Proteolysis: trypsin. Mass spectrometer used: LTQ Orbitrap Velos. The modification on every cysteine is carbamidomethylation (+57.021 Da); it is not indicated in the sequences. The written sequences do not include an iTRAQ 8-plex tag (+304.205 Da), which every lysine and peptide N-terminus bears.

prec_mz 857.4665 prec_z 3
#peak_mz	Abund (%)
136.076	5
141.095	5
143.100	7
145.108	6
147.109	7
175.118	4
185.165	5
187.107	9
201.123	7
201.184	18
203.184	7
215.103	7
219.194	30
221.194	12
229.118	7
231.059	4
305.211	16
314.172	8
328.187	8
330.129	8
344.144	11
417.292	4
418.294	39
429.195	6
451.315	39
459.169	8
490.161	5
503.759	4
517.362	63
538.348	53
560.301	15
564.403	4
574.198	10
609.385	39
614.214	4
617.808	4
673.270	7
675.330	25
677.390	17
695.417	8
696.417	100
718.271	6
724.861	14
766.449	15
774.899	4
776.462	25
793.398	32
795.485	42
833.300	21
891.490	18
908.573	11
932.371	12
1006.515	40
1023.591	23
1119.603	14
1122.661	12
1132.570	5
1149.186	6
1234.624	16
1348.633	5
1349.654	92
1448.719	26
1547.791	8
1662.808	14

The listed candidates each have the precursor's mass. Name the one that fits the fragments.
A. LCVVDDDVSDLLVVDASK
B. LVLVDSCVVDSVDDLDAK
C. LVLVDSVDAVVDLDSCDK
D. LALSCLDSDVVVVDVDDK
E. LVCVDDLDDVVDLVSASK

Candidate E: LVCVDDLDDVVDLVSASK. Matching the b and y ions to the spectrum gives 8 for A, 3 for B, 3 for C, 2 for D and 20 for E.

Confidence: 99%
Ions assigned:
187.107 → internal-VS
201.123 → internal-DL-CO
215.103 → internal-VD
229.118 → internal-DL
231.059 → internal-DD
305.211 → cleaved tag
314.172 → internal-DVV
328.187 → internal-VDL
330.129 → internal-VDD
344.144 → internal-DDL
418.294 → b1
429.195 → internal-DDVV
451.315 → y1
459.169 → internal-DDLD
490.161 → internal-CVDD
517.362 → b2
538.348 → y2
609.385 → y3
677.390 → b3
696.417 → y4
776.462 → b4
795.485 → y5
891.490 → b5
908.573 → y6
1006.515 → b6
1023.591 → y7
1119.603 → b7
1122.661 → y8
1234.624 → b8
1349.654 → b9
1448.719 → b10
1547.791 → b11
1662.808 → b12